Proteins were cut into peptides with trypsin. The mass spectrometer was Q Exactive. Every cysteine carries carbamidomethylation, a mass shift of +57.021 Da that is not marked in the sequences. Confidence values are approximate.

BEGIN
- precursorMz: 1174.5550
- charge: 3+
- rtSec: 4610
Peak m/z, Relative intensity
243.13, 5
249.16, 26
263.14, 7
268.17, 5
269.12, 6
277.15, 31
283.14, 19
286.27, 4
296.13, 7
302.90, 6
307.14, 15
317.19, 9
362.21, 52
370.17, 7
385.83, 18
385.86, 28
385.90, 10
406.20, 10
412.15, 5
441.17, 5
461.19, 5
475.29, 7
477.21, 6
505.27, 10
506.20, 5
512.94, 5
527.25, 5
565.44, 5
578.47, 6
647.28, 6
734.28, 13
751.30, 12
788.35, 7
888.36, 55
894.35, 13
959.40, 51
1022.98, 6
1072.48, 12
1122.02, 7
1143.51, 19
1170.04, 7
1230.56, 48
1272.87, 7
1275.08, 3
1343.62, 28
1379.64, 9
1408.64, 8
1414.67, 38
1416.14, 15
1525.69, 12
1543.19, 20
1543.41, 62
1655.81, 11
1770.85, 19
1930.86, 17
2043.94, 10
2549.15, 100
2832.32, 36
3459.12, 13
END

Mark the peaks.
y2 +CK at 307.14; y6 at 751.30; y7 +H at 888.36; y8 +A at 959.40; y9 +I at 1072.48; y10 +A at 1143.51; y11 +S at 1230.56; y12 +L at 1343.62; y13 +A at 1414.67; y15 +IQ at 1655.81; y16 +D at 1770.85; y17 +C at 1930.86; y18 +L at 2043.94; y22 at 2549.15; y22^2 at 1275.08; y25^2 +PAN at 1416.14; b3 +VVY at 362.21; b4 +L at 475.29; y6-NH3 at 734.28; y14-NH3 at 1525.69; internal-LE at 243.13; internal-YL-CO at 249.16; internal-VY at 263.14; internal-YL at 277.15; internal-PAN at 283.14; internal-SPAN at 370.17; internal-YLE at 406.20; internal-VYLE at 505.27; internal-PNMY at 506.20

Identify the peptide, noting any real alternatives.
1. VVYLESPANPNMYLCDIQALSAIAHQNSDCK (prob. 99%)

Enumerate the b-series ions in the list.
b3 and b4.

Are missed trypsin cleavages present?
There are none.

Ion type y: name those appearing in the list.
y2, y6, y7, y8, y9, y10, y11, y12, y13, y15, y16, y17, y18, y22 and y25.

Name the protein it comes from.
L-methionine gamma-lyase (mdeA, A0A0B7GYR2, Treponema phagedenis), residues 153 to 183 (other genes whose proteins hold it: 1).